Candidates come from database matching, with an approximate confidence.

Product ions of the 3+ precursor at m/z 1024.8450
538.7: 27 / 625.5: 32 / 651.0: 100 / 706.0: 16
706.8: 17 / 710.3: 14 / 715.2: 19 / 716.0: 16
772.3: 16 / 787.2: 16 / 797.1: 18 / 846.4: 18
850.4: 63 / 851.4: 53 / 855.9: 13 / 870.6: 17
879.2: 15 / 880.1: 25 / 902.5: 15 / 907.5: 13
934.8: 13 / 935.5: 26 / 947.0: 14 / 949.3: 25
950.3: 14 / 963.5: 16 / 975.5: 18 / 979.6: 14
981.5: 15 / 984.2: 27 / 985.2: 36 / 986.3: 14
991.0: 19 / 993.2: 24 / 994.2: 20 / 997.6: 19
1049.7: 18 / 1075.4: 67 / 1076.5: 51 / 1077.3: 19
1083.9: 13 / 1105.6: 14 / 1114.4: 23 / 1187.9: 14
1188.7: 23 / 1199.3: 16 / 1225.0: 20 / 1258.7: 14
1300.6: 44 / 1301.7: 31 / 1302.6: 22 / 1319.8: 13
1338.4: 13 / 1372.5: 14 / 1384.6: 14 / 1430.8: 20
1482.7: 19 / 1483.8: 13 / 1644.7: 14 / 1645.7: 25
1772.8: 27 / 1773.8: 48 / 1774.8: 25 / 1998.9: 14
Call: IVPEIFFETQNYYQPQPQPQPQPQR (0.90)
Modifications: none
Elemental formula: C142H206N36O41
Matched intensity: 40%
Cleavages seen: 11 of 24
Source protein: Uncharacterized protein (TCDM_09656, V5B9G7)
Ion assignments:
538.7,b9++ or y9++
625.5,y5+
651.0,y11++
715.2,y12++
846.4,b7+
850.4,y7+
934.8,y15++
935.5,b15++
975.5,b8+
1049.7,y17++
1075.4,y9+
1114.4,y18++
1187.9,y19++
1225.0,b20++
1300.6,y11+
1301.7,y11+ M+1
1430.8,y23++
1644.7,b13+
1772.8,b14+

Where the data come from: Sample species: Trypanosoma cruzi Dm28c. The study looks for protein interactors of the mRNA export factors TcSub2 and TceIF4AIII in Trypanosoma cruzi, to find new parts of the trypanosome mRNA maturation and export machinery. Each bait purification is paired with a wild-type control purification. Sample details: strain: Dm28c; genotype: wild type. The sample was digested using trypsin. The instrument in this experiment was LTQ Orbitrap XL ETD. MS2 resolution: low (0.5 m/z tolerance).